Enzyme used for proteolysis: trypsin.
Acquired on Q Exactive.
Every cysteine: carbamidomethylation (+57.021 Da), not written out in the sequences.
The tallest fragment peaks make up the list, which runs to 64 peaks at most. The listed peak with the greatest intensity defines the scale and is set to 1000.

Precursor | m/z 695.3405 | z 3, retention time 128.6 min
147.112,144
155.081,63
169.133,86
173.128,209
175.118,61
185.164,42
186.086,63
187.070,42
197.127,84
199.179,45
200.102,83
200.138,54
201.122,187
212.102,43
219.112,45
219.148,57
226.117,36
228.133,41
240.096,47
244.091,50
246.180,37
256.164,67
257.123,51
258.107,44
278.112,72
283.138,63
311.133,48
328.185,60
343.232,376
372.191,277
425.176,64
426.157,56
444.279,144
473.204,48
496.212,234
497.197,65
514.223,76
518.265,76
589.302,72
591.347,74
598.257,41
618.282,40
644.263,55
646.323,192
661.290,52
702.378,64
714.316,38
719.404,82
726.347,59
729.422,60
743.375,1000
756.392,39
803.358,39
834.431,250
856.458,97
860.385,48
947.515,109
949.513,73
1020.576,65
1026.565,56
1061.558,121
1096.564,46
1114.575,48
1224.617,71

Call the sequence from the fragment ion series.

Neutral precursor mass: 2083.000 Da, from m/z 695.3405 at charge 3+.

y series | from C-terminus | start H2O + H+ (19.018):
y1 147.112: +128.094 = K
y2 246.180: +99.068 = V
y3 343.232: +97.052 = P
y4 444.279: +101.047 = T
y5 591.347: +147.068 = F
y6 719.404: +128.057 = Q
y7 834.431: +115.027 = D
y8 947.515: +113.084 = L/I
y9 1061.558: +114.043 = N
y10 1224.617: +163.059 = Y
From: last y ion; to: whole peptide (MH+); difference: 859.39 = an unassigned stretch

b series from the N-terminal end, starting value H+ (1.007):
b? 187.070: +186.063 = a gap that fits W, or A + D, or E + G (order open)
b? 258.107: +71.037 = A
b? 514.223: +256.116 = tentatively Q + Q
b? 661.290: +147.067 = F
b? 860.385: +199.095 = a gap that fits A + Q (order open)

What the steps support is [186.063]A[256.116]F[199.095]YNLDQFTPVK; they leave the rest open. Leu and Ile weigh the same, so both are written L.

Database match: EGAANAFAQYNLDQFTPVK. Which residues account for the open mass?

186.063 Da is EG, whose residues add up to 186.064.
256.116 Da is ANA, whose residues add up to 256.117.
199.095 Da is AQ, whose residues add up to 199.096.
Whole peptide: calculated 2083.001 Da, measured 2083.000.

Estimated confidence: very high
Fragment assignments: 147.112 y1 | 187.070 b2 | 200.102 internal GAA | 240.096 b3-H2O | 246.180 y2 | 257.123 internal AAN | 258.107 b3 | 311.133 b4-H2O | 343.232 y3 | 425.176 b5-H2O | 426.157 b5-NH3 | 444.279 y4 | 496.212 b6-H2O | 497.197 b6-NH3 | 514.223 b6 | 591.347 y5 | 644.263 b7-NH3 | 661.290 b7 | 702.378 y6-NH3 | 714.316 b8-H2O | 719.404 y6 | 834.431 y7 | 860.385 b9 | 947.515 y8 | 1061.558 y9 | 1224.617 y10